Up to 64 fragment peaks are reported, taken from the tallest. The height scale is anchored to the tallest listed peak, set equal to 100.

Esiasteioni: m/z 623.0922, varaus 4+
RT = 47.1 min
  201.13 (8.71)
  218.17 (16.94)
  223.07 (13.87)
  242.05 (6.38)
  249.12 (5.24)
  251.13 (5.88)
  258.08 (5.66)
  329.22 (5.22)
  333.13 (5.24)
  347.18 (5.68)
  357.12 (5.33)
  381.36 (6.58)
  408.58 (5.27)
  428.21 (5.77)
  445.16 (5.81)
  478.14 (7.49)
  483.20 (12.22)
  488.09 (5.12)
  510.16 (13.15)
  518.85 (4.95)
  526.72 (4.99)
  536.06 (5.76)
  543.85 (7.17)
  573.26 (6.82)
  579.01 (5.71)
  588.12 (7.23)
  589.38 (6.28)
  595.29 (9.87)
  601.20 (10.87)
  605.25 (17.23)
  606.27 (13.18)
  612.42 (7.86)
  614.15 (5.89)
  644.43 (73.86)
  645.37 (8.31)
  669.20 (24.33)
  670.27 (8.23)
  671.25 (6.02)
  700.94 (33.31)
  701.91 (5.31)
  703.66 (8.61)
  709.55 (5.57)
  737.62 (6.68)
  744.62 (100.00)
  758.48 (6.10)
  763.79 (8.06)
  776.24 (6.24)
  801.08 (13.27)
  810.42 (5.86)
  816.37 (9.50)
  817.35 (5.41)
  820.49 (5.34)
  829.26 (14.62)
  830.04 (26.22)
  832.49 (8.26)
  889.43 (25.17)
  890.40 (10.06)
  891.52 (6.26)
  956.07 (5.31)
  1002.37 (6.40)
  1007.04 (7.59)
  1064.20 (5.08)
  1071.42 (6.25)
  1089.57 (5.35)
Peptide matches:
* KIAGLEGYGLSISERVPLQMEAK, toss-up, 50%
* KIAGLEGYGLSISERVPIQMEAK, toss-up, 50%
Mass alone cannot separate the I and L versions.
Precursor neutral mass: 2488.340 Da
Marked peaks (top candidate): 744.62 = y13^2 | 644.43 = y11^2 | 700.94 = y12^2 | 889.43 = b9 | 669.20 = b7 | 218.17 = y2 | 829.26 = y15^2 or b16-NH3^2 | 801.08 = y14^2 | 483.20 = b5 | 890.40 = b9 iso1 | 595.29 = b6-NH3 | 816.37 = y7 | 201.13 = y2-NH3 | 832.49 = b8 | 670.27 = b7 iso1 | 612.42 = b6 | 478.14 = y4 | 347.18 = y3 | 817.35 = y7 iso1 | 1089.57 = b11 | 329.22 = y3-H2O

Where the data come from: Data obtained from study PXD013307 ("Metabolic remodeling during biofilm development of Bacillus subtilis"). The sample under study is from Bacillus subtilis subsp. subtilis NCIB 3610 = ATCC 6051 = DSM 10. Proteolysis: trypsin. The spectra were recorded with HCD fragmentation. The fragment scans are low resolution (about ±0.5 m/z).